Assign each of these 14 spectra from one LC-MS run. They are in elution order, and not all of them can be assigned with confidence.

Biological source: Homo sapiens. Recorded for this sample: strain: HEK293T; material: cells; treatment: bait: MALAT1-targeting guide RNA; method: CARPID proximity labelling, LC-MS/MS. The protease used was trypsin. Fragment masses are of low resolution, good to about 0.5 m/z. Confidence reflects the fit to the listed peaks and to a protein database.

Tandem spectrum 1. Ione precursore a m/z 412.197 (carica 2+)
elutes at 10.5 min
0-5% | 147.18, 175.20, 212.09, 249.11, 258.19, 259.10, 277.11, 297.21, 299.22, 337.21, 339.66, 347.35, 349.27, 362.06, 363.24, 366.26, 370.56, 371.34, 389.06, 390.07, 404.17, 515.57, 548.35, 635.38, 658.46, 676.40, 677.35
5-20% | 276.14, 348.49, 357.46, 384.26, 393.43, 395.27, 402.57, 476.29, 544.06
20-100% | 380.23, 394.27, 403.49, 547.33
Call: M(+15.99)Q(+0.98)ASIEK
Match confidence: firm
Calculated mass: 822.3793 Da; Bond coverage: 5 of 6
Annotation: y1 147.18; a2 249.11; y2-H2O 258.19; b2-H2O 259.10; y2 276.14; b2 277.11; y3-H2O 371.34; prec-H2O^2 403.49; y4 476.29; y5 547.33; y6 676.40

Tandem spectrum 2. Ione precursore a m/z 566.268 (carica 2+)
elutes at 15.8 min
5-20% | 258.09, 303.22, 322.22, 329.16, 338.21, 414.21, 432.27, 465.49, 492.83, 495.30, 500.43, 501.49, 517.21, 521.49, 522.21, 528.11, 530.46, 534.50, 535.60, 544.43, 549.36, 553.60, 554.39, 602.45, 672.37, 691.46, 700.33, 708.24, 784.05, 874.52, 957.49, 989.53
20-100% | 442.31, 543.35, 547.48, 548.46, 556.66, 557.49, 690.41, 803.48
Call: AADALEEQ(+0.98)QR
Match confidence: good
Other candidates: AADALEEQQ(+0.98)R [speculative]
Calculated mass: 1130.5204 Da; Bond coverage: 7 of 9
Annotation (top candidate): b3 258.09; y2 303.22; b4 329.16; y3-H2O or a5 414.21; y3 432.27; b5 442.31; y8^2 495.30; y4-H2O or a6 543.35; prec-H2O^2 557.49; y5-H2O or a7 672.37; y5 690.41; y5+i 691.46; b7 700.33; y6 803.48; y7 874.52; b9 957.49; y8 989.53

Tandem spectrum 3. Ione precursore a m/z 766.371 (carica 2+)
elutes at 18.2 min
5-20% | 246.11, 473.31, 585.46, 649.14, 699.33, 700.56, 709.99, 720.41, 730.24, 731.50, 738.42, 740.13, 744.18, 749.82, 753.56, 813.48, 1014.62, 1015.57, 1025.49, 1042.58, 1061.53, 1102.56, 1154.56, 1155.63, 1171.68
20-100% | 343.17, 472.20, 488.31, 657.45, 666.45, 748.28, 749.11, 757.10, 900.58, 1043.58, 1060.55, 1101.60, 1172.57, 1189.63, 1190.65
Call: LSTQ(+0.98)SNSNNIEPAR
Match confidence: fair
Other candidates: LSTQSN(+0.98)SNNIEPAR [speculative]
Annotation (top candidate): y2 246.11; y3 343.17; y4 472.20; y4+i 473.31; y5 585.46; y12-H2O^2 657.45; y12^2 666.45; y6 699.33; y13^2 709.99; y7 813.48; y8 900.58; y9 1014.62; y9+i 1015.57; b10-H2O 1042.58; b10-NH3 1043.58; b10 1060.55; b10+i 1061.53; y10 1101.60; y10+i 1102.56; b11-H2O 1171.68; b11-NH3 1172.57; b11 1189.63; b11+i 1190.65

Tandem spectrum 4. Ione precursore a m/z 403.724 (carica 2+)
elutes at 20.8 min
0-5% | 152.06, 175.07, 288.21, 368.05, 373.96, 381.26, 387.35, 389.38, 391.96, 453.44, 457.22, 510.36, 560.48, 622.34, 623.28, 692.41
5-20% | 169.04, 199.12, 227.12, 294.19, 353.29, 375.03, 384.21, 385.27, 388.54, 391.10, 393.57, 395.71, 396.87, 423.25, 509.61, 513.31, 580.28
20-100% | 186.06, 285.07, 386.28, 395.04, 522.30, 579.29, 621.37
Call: GQVVQ(+0.98)FK
Match confidence: firm
Calculated mass: 805.4334 Da; Bond coverage: 4 of 6
Annotation: b2-NH3 169.04; b2 186.06; b3 285.07; y2 294.19; b4 384.21; prec-H2O^2 395.04; y3 423.25; b5 513.31; y4 522.30; y5 621.37; y5+i 622.34

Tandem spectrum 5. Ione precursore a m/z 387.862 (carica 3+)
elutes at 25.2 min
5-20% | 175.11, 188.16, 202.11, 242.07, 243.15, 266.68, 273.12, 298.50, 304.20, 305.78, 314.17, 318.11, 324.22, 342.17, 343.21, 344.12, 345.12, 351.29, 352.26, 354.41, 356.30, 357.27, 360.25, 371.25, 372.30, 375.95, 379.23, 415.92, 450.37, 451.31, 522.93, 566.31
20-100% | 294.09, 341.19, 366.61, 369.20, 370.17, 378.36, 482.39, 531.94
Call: VVHIM(+15.99)DFQ(+0.98)R
Match confidence: firm
Calculated mass: 1160.5648 Da; Bond coverage: 6 of 8
Annotation: y1 175.11; y2 304.20; b6^2 356.30; y7^2 482.39; y8^2 531.94; y4 566.31

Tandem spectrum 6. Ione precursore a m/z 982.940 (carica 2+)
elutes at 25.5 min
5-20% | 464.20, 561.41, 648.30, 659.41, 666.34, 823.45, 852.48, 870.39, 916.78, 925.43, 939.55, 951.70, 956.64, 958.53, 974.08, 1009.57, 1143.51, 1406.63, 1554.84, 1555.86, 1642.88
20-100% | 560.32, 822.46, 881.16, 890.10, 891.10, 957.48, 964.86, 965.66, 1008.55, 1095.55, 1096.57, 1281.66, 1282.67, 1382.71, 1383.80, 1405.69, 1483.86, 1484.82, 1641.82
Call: N(+0.98)AHSATTWSGQ(+0.98)YVGGAEAR
Match confidence: good
Calculated mass: 1963.8660 Da; Bond coverage: 13 of 18
Annotation: b5-H2O 464.20; y6 560.32; y6+i 561.41; y7 659.41; b7-H2O 666.34; y8 822.46; y8+i 823.45; b8-H2O 852.48; b8 870.39; y17-H2O^2 881.16; y17^2 890.10; y18^2 925.43; b9-H2O 939.55; y9 951.70; b9 957.48; b9+i 958.53; prec-H2O^2 974.08; y10 1008.55; y10+i 1009.57; y11 1095.55; y11+i 1096.57; b11 1143.51; y12 1281.66; y12+i 1282.67; y13 1382.71; y13+i 1383.80; b13 1405.69; b13+i 1406.63; y14 1483.86; y14+i 1484.82; y15 1554.84; y15+i 1555.86; y16 1641.82; y16+i 1642.88

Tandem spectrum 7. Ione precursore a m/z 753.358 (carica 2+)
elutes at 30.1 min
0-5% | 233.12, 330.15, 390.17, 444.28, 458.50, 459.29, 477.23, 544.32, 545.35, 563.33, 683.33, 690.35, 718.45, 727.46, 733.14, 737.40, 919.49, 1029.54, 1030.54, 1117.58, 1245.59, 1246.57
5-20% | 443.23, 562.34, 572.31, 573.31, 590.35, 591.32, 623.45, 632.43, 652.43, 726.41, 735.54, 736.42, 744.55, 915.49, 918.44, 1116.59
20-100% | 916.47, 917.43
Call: FLESLPEEEQ(+0.98)QR
Match confidence: tentative
Other candidates: FLESLPEEEQQ(+0.98)R [tentative]
Annotation (top candidate): a2 233.12; b3 390.17; b4-H2O 459.29; b4 477.23; y4-NH3 544.32; a5 562.34; b5-H2O 572.31; b5 590.35; b5+i 591.32; y10^2 623.45; y5 690.35; prec-H2O^2 744.55; y7 916.47; y7+i 917.43; y8 1029.54; y8+i 1030.54; y9 1116.59; y9+i 1117.58; y10 1245.59; y10+i 1246.57

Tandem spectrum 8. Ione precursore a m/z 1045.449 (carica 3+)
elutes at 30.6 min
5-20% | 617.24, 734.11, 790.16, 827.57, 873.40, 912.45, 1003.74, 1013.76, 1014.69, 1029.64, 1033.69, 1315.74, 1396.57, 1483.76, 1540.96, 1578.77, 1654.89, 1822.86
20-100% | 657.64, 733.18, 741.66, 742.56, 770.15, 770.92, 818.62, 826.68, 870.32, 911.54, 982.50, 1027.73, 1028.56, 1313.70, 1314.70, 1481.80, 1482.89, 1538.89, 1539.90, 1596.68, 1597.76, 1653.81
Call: NSMHVDM(+31.99)ADEAYSIGPAPSQQSYLSM(+15.99)EK
Match confidence: speculative
Other candidates: NSM(+31.99)HVDMADEAYSIGPAPSQQSYLSM(+15.99)EK [speculative]
Annotation (top candidate): b11^2 617.24; y11^2 657.64; y13^2 741.66; y14^2 770.15; b14-H2O^2 790.16; b15-H2O^2 818.62; y15^2 826.68; y16^2 870.32; y7 873.40; b17^2 911.54; b19^2 1003.74; y11 1313.70; y11+i 1314.70; b12 1396.57; y13 1481.80; y13+i 1482.89; y14 1538.89; b14-H2O 1578.77; b14 1596.68; b14+i 1597.76; b15 1653.81; b15+i 1654.89

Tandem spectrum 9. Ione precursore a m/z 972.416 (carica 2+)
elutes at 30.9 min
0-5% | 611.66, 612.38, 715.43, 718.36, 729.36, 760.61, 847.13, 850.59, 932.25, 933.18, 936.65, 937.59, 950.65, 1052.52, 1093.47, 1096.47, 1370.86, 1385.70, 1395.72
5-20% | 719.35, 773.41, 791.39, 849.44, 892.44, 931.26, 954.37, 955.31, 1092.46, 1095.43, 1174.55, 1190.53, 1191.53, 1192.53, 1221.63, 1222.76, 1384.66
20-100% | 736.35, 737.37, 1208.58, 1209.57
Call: SGNSDVYENEIPGGQYTN
Match confidence: good
Calculated mass: 1942.8181 Da; Bond coverage: 5 of 17
Annotation: y7-H2O 718.36; y7-NH3 719.35; y7 736.35; y7+i 737.37; y8 849.44; y8+i 850.59; y10 1092.46; y10+i 1093.47; b10 1095.43; b10+i 1096.47; b11-H2O 1190.53; b11-NH3 1191.53; b11-NH3+i 1192.53; b11 1208.58; b11+i 1209.57; y11 1221.63; y11+i 1222.76; y12 1384.66; y12+i 1385.70

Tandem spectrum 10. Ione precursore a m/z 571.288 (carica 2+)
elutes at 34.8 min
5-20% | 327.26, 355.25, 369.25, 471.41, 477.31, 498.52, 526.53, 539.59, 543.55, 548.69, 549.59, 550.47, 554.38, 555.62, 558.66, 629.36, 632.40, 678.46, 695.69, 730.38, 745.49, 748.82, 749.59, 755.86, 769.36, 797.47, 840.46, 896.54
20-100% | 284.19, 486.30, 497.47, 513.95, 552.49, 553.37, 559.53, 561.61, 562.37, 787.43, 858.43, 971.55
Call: VALAGTFHYY
Match confidence: firm
Calculated mass: 1140.5604 Da; Bond coverage: 6 of 9
Annotation: b3 284.19; a4 or y2-H2O 327.26; b4 355.25; y8^2 486.30; prec-H2O^2 562.37; y4 629.36; a7 632.40; y5 730.38; y6-H2O 769.36; y6 787.43; b8 797.47; y7-H2O 840.46; y7 858.43; y8 971.55

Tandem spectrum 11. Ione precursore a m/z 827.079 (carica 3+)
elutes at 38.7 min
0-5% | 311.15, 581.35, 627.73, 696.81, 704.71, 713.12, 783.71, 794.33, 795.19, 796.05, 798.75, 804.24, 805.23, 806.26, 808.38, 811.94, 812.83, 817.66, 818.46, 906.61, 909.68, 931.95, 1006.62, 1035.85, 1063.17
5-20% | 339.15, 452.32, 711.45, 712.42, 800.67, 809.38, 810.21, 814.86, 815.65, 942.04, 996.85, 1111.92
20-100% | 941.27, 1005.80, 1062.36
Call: EQVLEPM(+15.99)LN(+0.98)GTDKTPALISDYK
Match confidence: fair
Annotation: b3-H2O 339.15; b4-H2O 452.32; b5-H2O 581.35; y7 809.38; y7+i 810.21; y8 906.61; y17^2 941.27; y18^2 1005.80; y19^2 1062.36; y20^2 1111.92

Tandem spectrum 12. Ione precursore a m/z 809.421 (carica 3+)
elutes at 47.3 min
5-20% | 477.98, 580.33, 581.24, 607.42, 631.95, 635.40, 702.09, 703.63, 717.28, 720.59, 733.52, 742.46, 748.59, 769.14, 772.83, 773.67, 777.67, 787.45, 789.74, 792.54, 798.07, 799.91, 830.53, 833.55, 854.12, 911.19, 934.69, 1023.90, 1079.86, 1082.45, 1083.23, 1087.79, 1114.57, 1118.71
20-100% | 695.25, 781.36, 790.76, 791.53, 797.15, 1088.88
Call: not identified

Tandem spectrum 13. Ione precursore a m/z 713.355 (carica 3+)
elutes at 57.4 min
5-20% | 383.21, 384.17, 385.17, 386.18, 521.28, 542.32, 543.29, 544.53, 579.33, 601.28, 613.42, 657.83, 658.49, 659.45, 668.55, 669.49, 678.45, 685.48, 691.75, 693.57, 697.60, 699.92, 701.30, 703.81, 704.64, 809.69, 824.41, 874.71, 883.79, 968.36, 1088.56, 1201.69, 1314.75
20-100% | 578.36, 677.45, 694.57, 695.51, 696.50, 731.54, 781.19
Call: NSAVETVEQ(+0.98)ELLFVGSETGK
Match confidence: fair
Other candidates: N(+0.98)SAVETVEQELLFVGSETGK [speculative]
Annotation (top candidate): y5 521.28; y6 578.36; y6+i 579.33; b11^2 601.28; b12^2 657.83; y7 677.45; y7+i 678.45; b7 701.30; b13^2 731.54; b14^2 781.19; b15^2 809.69; y8 824.41; y16^2 883.79; b18^2 968.36; b10 1088.56; b11 1201.69; b12 1314.75

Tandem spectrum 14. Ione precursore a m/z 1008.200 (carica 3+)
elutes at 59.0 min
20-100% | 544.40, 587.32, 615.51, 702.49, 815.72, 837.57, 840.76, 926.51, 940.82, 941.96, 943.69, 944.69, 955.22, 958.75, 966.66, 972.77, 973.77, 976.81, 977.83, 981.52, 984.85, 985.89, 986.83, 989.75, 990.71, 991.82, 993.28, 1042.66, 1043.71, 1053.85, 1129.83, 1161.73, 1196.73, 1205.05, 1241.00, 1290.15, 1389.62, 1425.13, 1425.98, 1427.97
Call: AQNVTLEAILQ(+0.98)NATSDNPVVQLSAVQAAR
Match confidence: speculative
Other candidates: AQNVTLEAILQN(+0.98)ATSDNPVVQLSAVQAAR [speculative]; AQNVTLEAILQNATSDN(+0.98)PVVQLSAVQAAR [speculative]; AQNVTLEAILQNATSDNPVVQ(+0.98)LSAVQAAR [speculative]
Annotation (top candidate): y5 544.40; y6 615.51; y7 702.49; y8 815.72; b9 940.82; b9+i 941.96; y9 943.69; y19^2 985.89; y10 1042.66; y10+i 1043.71; b10 1053.85; b23^2 1205.05; b25^2 1290.15; b27^2 1389.62; b28^2 1425.13